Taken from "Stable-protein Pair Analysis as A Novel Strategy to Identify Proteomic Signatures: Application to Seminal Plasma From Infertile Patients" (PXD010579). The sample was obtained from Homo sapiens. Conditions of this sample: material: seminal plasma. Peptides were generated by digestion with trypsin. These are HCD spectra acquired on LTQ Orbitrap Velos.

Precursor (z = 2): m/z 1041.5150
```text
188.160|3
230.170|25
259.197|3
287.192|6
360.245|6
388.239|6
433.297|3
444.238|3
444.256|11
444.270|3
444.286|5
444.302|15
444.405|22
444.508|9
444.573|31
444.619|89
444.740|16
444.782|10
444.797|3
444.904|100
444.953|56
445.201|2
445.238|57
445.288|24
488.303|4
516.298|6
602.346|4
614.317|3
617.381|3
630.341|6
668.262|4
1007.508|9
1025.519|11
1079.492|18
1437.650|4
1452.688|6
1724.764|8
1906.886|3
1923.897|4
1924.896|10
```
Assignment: [+229.1629]-GTQNPSQDQGNSPSGK[+229.1629] with a sodium ion in place of a proton (+21.982 Da) (unlocalised)
Match probability: 40%
Other candidates: nothing close
Measured neutral mass: 2081.015 Da
Ions assigned:
```text
188.160|3 [?]
230.170|25 [tag ion]
259.197|3 [a1]
287.192|6 [b1]
360.245|6 [a2]
388.239|6 [b2]
433.297|3 [y2]
444.238|3 [?]
444.256|11 [?]
444.270|3 [?]
444.286|5 [?]
444.302|15 [?]
444.405|22 [?]
444.508|9 [?]
444.573|31 [?]
444.619|89 [?]
444.740|16 [?]
444.782|10 [?]
444.797|3 [?]
444.904|100 [?]
444.953|56 [?]
445.201|2 [?]
445.238|57 [?]
445.288|24 [?]
488.303|4 [a3]
516.298|6 [b3]
602.346|4 [a4]
614.317|3 [?]
617.381|3 [y4]
630.341|6 [b4]
668.262|4 [?]
1007.508|9 [?]
1025.519|11 [?]
1079.492|18 [b8]
1437.650|4 [?]
1452.688|6 [y12]
1724.764|8 [?]
1906.886|3 [?]
1923.897|4 [?]
1924.896|10 [?]
```